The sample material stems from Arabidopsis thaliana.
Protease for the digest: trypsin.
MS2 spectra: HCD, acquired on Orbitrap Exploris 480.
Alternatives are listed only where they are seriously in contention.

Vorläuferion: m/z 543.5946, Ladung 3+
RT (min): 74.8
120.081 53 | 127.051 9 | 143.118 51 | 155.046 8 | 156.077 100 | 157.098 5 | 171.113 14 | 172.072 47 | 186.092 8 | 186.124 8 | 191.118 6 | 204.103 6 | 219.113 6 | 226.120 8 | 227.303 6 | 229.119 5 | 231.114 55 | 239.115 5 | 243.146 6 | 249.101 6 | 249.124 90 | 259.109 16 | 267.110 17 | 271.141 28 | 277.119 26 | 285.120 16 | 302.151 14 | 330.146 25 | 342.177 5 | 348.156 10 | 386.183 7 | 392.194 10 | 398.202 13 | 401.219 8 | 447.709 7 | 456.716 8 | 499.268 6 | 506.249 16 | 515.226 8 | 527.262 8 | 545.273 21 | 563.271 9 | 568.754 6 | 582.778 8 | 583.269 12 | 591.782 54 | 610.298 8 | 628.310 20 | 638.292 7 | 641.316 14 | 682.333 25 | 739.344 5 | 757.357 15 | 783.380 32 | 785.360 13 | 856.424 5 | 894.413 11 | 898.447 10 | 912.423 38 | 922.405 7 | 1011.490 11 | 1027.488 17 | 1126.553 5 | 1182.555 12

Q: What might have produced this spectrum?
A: EFAVGNVETHFIEH
Estimated confidence: firm
Competing matches: n/a

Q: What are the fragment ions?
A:
* 120.081 = imm. F
* 143.118 = int(AV-CO)
* 156.077 = y1+
* 157.098 = int(VG)
* 171.113 = int(AV)
* 172.072 = int(GN)
* 191.118 = int(FA-CO)
* 219.113 = int(FA)
* 229.119 = int(VE)
* 239.115 = int(TH)
* 249.124 = a2+
* 259.109 = b2-H2O+
* 267.110 = y2-H2O+
* 271.141 = int(VGN)
* 277.119 = b2+
* 285.120 = y2+
* 330.146 = b3-H2O+
* 342.177 = int(AVGN)
* 348.156 = b3+
* 386.183 = int(THF)
* 392.194 = y6++
* 398.202 = y3+
* 447.709 = y7-H2O++
* 456.716 = y7++
* 499.268 = int(THFI)
* 506.249 = y8++
* 515.226 = int(ETHF)
* 527.262 = y4-H2O+
* 545.273 = y4+
* 563.271 = y9++
* 582.778 = y10-H2O++
* 583.269 = y10-NH3++
* 591.782 = y10++
* 641.316 = y11++
* 682.333 = y5+
* 783.380 = y6+
* 894.413 = y7-H2O+
* 912.423 = y7+
* 1011.490 = y8+
* 1182.555 = y10+